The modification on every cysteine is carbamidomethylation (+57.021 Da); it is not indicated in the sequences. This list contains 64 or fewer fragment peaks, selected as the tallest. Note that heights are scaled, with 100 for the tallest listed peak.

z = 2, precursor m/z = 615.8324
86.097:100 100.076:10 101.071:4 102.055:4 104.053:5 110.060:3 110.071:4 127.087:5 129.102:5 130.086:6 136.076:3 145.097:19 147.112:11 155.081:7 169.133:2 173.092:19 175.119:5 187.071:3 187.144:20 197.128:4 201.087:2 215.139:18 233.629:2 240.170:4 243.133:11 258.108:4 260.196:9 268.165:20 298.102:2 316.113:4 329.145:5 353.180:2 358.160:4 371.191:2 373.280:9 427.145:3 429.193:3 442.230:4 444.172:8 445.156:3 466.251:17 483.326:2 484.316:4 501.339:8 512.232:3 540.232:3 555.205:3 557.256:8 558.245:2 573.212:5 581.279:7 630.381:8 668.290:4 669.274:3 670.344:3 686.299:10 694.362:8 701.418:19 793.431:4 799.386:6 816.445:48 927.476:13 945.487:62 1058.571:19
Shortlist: {"ATIEDAEQLLK": 0.99}
Modifications: none
Formula: C53H91N13O20
Precursor mass error: -0.1 ppm
Share of listed intensity explained: 79%
Bond coverage: 9 of 10
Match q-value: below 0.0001
Taxon: Streptococcus mutans
Measured neutral mass: 1229.650 Da
Residues whose order the peaks leave open: A1-T2
Assignments:
m/z 86.097: immonium L/I
m/z 945.487: y(8)
m/z 816.445: y(7)
m/z 268.165: b(3)-H2O
m/z 187.144: int TI-CO
m/z 173.092: b(2)
m/z 701.418: y(6)
m/z 1058.571: y(9)
m/z 145.097: a(2)
m/z 215.139: int TI
m/z 927.476: y(8)-H2O
m/z 243.133: int IE
m/z 147.112: y(1)
m/z 373.280: y(3)
m/z 260.196: y(2)
m/z 630.381: y(5)
m/z 444.172: int DAEQ
m/z 501.339: y(4)
m/z 155.081: b(2)-H2O
m/z 130.086: y(1)-NH3
m/z 129.102: y(1)-H2O
m/z 329.145: int AEQ
m/z 258.108: int EQ
m/z 358.160: int IED
m/z 101.071: immonium Q
m/z 484.316: y(4)-NH3
m/z 197.128: int TI-H2O
m/z 316.113: int EDA
m/z 442.230: int AEQL
m/z 102.055: immonium E
m/z 445.156: int EDAE
m/z 512.232: b(5)-H2O
m/z 201.087: int AE
m/z 353.180: int EQL-H2O
m/z 371.191: int EQL
m/z 483.326: y(4)-H2O
m/z 298.102: int EDA-H2O
Likely also present: EGLM[Oxidation]TTIHAYTGDQMVLDGPHR (4+, m/z 615.29): y(1) 175.119, b(2) 187.071, y(4) 466.251, y(5) 581.279, y(6) 694.362, y(7) 793.431

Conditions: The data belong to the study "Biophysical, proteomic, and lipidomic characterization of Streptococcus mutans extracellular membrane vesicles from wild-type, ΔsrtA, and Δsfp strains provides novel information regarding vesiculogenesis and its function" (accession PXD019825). The sample was taken from Streptococcus mutans serotype C. Sample conditions: material: cytoplasmic membrane; medium: Terleckyj defined medium; genotype: sfp deletion. The proteins had been digested by trypsin. The mass spectrometer was Q Exactive HF.